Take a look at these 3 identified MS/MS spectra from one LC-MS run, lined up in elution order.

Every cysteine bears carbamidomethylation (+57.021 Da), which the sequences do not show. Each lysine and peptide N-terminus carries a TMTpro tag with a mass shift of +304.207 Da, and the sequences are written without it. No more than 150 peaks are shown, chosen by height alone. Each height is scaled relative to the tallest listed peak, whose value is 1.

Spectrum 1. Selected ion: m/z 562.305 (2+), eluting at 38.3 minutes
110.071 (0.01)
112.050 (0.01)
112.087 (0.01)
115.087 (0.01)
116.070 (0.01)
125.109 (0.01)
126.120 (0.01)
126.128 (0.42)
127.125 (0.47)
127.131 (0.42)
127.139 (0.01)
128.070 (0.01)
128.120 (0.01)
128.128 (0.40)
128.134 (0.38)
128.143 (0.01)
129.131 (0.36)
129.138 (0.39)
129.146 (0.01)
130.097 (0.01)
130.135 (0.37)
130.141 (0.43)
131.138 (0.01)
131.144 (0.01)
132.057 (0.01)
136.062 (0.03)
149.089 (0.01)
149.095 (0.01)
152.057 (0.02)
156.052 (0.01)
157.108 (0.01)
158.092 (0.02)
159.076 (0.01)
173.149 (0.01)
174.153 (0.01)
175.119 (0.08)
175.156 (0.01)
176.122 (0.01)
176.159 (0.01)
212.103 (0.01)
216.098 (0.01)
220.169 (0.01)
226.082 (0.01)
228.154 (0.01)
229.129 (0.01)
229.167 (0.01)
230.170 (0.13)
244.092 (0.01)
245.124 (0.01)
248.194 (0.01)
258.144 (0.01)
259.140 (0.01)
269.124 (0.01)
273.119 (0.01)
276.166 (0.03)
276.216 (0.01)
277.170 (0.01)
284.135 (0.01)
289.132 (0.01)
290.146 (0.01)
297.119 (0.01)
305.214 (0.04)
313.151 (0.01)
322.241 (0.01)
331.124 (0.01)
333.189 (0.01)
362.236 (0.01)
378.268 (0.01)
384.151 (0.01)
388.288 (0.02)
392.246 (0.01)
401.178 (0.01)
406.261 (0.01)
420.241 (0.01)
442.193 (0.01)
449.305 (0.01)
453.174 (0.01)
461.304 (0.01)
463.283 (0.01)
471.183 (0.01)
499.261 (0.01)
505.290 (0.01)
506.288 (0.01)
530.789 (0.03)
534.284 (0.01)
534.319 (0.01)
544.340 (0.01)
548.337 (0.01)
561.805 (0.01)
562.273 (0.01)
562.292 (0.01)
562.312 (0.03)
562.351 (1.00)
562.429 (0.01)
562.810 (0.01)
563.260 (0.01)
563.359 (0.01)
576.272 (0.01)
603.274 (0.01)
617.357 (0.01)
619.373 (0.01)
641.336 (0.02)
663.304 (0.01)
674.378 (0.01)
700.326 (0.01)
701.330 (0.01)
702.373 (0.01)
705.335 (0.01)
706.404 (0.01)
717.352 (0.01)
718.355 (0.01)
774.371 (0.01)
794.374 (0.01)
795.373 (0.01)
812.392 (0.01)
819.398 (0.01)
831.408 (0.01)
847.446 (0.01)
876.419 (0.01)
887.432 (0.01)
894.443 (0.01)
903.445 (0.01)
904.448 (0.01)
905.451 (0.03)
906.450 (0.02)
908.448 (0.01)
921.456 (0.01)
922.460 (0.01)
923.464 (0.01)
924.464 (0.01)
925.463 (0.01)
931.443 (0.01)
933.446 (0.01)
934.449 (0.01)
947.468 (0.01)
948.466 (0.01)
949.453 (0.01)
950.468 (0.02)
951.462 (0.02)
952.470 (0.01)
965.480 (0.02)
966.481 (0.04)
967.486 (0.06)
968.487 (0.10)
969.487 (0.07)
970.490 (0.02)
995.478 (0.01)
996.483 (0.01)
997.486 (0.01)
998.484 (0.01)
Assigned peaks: 175.119 (y1 +R) | 290.146 (y2 +D) | 576.272 (y5 +ASQ) | 663.304 (y6 +S) | 362.236 (b1 +G) | 461.304 (b2 +V) | 548.337 (b3 +S) | 619.373 (b4 +A) | 706.404 (b5 +S) | 157.108 (y1-H2O) | 158.092 (y1-NH3) | 273.119 (y2-NH3) | 401.178 (y3-NH3) | 112.087 (imm. R-NH3) | 305.214 (cleaved tag) | 126.120 (tag reporter) | 126.128 (tag reporter) | 127.125 (tag reporter) | 127.131 (tag reporter) | 127.139 (tag reporter) | 128.128 (tag reporter) | 128.134 (tag reporter) | 128.143 (tag reporter) | 129.131 (tag reporter) | 129.138 (tag reporter) | 130.135 (tag reporter) | 130.141 (tag reporter) | 131.138 (tag reporter) | 131.144 (tag reporter) | 176.122 (y1+i)
Plausible peptides:
  GVSASQDR, 0.90
Intensity explained: 64%; Precursor neutral mass: 1122.595 Da; Residues the ladder does not order: none

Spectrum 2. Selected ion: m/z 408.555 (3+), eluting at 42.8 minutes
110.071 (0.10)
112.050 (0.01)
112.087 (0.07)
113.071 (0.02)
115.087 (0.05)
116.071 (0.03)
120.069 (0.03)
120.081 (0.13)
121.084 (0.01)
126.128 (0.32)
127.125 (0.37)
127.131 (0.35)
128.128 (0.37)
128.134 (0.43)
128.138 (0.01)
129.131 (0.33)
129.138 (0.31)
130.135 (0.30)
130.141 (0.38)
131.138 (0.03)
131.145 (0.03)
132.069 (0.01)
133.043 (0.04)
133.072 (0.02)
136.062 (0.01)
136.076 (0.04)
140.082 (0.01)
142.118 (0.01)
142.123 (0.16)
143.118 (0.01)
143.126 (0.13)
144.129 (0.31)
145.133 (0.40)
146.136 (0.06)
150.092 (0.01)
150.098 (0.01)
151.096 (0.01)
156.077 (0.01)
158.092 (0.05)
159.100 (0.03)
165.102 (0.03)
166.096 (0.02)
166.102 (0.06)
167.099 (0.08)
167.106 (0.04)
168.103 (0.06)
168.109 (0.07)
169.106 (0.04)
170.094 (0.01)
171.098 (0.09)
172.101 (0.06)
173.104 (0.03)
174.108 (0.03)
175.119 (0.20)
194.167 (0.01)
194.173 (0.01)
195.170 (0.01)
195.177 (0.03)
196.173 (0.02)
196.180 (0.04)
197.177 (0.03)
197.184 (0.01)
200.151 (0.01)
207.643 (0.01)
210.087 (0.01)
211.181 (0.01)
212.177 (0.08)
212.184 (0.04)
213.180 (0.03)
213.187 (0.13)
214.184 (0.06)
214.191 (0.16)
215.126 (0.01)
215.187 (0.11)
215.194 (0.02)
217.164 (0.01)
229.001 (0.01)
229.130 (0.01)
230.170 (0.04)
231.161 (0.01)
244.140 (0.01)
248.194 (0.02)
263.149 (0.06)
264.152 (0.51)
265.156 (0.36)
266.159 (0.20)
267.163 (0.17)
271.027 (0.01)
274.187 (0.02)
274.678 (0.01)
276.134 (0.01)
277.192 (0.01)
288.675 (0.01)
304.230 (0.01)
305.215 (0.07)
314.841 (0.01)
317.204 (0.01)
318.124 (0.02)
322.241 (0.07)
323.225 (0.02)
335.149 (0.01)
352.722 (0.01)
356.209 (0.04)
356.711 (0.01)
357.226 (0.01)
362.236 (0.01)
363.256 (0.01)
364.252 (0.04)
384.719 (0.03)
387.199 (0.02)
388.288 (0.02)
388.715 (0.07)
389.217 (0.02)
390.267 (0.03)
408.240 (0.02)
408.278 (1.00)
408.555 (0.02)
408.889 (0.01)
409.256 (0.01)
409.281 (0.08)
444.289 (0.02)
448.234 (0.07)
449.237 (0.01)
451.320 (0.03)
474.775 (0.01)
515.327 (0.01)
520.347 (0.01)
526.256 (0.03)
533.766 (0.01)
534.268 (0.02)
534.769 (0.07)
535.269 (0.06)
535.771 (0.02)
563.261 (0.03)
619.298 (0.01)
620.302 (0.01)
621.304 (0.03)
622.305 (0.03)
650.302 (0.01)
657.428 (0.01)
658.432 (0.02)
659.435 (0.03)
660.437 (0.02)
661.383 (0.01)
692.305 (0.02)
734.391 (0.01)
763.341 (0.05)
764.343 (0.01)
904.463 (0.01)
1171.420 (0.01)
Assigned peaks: 175.119 (y1 +R) | 335.149 (y2 +C) | 448.234 (y3 +L) | 563.261 (y4 +D) | 692.305 (y5 +E) | 763.341 (y6 +A) | 231.161 (b1²⁺ +R) | 388.715 (b4²⁺ +AED) | 158.092 (y1-NH3) | 318.124 (y2-NH3) | 515.327 (b2-NH3) | 408.555 (precursor³⁺) | 112.087 (imm. R-NH3) | 133.043 (imm. C(cam)) | 305.215 (cleaved tag) | 126.128 (tag reporter) | 127.125 (tag reporter) | 127.131 (tag reporter) | 128.128 (tag reporter) | 128.134 (tag reporter) | 128.138 (tag reporter) | 129.131 (tag reporter) | 129.138 (tag reporter) | 130.135 (tag reporter) | 130.141 (tag reporter) | 131.138 (tag reporter) | 131.145 (tag reporter) | 389.217 (b4²⁺+i) | 408.889 (precursor³⁺+i) | 449.237 (y3+i) | 764.343 (y6+i)
Plausible peptides:
  RAEDLCR, 0.90
Intensity explained: 38%; Precursor neutral mass: 1222.643 Da; Residues the ladder does not order: none

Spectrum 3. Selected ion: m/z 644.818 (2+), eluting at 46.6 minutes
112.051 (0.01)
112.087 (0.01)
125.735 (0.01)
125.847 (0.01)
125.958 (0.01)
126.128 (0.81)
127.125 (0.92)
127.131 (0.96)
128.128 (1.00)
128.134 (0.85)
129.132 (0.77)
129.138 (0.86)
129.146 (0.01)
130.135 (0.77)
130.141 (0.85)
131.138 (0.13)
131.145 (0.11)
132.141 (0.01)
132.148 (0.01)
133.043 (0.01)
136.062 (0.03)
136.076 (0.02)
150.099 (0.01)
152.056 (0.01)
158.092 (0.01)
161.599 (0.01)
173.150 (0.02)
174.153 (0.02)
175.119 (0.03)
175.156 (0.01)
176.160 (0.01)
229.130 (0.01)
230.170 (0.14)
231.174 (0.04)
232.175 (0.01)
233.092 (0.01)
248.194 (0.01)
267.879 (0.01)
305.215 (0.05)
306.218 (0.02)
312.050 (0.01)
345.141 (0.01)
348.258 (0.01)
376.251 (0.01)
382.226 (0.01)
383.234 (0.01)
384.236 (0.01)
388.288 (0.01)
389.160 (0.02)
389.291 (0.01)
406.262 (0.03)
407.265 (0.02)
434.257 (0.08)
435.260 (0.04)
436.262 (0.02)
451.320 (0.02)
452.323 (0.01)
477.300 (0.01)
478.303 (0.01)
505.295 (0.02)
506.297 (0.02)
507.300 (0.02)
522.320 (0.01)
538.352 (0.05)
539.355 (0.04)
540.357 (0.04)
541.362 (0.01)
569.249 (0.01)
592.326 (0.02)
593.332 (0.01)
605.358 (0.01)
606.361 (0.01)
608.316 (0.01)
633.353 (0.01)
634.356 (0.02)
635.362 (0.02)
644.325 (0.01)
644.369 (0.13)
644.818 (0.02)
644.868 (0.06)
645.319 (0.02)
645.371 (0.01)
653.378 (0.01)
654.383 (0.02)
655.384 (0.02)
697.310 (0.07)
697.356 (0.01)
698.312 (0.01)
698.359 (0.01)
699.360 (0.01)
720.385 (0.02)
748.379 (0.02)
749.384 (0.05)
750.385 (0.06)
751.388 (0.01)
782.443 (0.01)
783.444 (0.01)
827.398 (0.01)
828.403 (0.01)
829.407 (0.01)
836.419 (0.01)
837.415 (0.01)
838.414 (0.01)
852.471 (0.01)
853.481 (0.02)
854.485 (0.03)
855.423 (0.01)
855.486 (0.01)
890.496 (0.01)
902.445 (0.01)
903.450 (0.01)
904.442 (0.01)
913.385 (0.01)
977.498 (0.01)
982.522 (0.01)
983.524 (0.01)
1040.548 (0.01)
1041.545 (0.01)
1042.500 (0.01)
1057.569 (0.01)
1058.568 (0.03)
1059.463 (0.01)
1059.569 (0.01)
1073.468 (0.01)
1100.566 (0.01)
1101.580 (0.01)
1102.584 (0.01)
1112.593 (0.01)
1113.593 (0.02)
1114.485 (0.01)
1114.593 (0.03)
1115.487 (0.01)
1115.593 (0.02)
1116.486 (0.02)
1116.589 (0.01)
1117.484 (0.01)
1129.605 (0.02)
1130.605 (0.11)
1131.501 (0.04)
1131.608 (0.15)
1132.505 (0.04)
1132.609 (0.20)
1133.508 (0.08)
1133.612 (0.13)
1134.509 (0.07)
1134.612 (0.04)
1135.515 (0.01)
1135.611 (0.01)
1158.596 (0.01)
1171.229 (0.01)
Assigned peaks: 175.119 (y1 +R) | 569.249 (y4 +YCA) | 697.310 (y5 +Q) | 913.385 (y7 +TD) | 376.251 (b1 +A) | 477.300 (b2 +T) | 592.326 (b3 +D) | 720.385 (b4 +Q) | 158.092 (y1-NH3) | 229.130 (y2-NH3) | 389.160 (y3-NH3) | 348.258 (a1) | 644.818 (precursor²⁺) | 112.087 (imm. R-NH3) | 133.043 (imm. C(cam)) | 136.076 (imm. Y) | 305.215 (cleaved tag) | 126.128 (tag reporter) | 127.125 (tag reporter) | 127.131 (tag reporter) | 128.128 (tag reporter) | 128.134 (tag reporter) | 129.132 (tag reporter) | 129.138 (tag reporter) | 130.135 (tag reporter) | 130.141 (tag reporter) | 131.138 (tag reporter) | 131.145 (tag reporter) | 132.141 (tag reporter) | 132.148 (tag reporter) | 306.218 (cleaved tag+i) | 478.303 (b2+i) | 593.332 (b3+i) | 645.319 (precursor²⁺+i) | 698.312 (y5+i)
Plausible peptides:
  ATDQYCAR, 0.90
Intensity explained: 76%; Precursor neutral mass: 1287.621 Da; Residues the ladder does not order: Y5-A7

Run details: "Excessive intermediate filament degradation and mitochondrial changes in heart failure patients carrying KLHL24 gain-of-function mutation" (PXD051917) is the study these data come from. The sample comes from Homo sapiens. The proteins had been digested by trypsin. Precursors were fragmented using HCD; instrument: Orbitrap Exploris 480.